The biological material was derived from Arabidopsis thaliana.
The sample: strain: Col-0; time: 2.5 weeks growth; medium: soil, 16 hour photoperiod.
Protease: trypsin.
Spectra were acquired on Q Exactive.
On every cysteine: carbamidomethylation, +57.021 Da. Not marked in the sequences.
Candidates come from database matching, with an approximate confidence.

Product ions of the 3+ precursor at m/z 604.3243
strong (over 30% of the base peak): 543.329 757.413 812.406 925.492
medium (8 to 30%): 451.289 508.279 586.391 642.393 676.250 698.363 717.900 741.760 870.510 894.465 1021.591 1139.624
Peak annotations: 698.363 (y5) | 812.406 (y6 +N) | 925.492 (y7 +L) | 1139.624 (y9 +TI)
Top candidate: GM[Oxidation]LTGPVTILNW[Trp->Kynurenin]SFVR (35%); else GMLTGP[Oxidation]VTILNW[Trp->Kynurenin]SFVR (5%)